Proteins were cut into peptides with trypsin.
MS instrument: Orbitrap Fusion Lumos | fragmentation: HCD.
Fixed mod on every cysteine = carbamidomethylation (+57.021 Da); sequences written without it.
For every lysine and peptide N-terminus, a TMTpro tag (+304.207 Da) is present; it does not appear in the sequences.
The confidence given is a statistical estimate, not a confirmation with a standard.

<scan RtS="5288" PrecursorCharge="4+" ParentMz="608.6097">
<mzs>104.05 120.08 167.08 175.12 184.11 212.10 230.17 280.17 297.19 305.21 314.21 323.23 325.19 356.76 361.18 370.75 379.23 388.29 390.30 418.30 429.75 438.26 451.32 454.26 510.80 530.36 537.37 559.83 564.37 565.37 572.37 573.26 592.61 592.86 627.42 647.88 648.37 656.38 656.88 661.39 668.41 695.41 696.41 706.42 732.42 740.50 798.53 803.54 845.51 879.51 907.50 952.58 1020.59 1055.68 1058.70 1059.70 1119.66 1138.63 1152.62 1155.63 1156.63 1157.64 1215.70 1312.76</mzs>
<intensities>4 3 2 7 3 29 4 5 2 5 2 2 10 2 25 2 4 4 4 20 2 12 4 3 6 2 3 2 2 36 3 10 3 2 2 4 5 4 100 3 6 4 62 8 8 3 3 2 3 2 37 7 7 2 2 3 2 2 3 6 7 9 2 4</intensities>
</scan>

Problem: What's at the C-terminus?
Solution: That is arginine (R).

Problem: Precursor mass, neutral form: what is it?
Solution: Neutral mass = 4 × (m/z − 1.00728) = 2430.410 Da.

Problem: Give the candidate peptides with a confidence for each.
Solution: LFMPNLVPPKIPDGER (99%)

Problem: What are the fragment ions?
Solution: 175.12 y1, 361.18 y3, 573.26 y5, 559.83 y7++, 1215.70 y8, 1312.76 y9, 656.88 y9++, 438.26 y9+++, 706.42 y10++, 418.30 b1, 565.37 b2, 696.41 b3, 907.50 b5, 1020.59 b6, 1119.66 b7, 647.88 y9-H2O++, 648.37 y9-NH3++, 390.30 a1, 537.37 a2, 668.41 a3, 879.51 a5, 184.11 int. PN-CO, 212.10 int. PN, 325.19 int. PNL, 530.36 int. PK, 627.42 int. PPK, 740.50 int. PPKI, 952.58 int. PPKIPD, 104.05 immonium M, 120.08 immonium F, 305.21 intact tag

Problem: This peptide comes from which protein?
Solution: Troponin T, cardiac muscle (Tnnt2, P50752), residues 82 to 97.

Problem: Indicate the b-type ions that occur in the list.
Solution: b1, b2, b3, b5, b6 and b7.

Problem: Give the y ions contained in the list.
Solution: y1, y3, y5, y7, y8, y9 and y10.

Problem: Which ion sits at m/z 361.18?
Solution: m/z 361.18 is due to y3, that is, the last 3 residues (GER), charge 1+.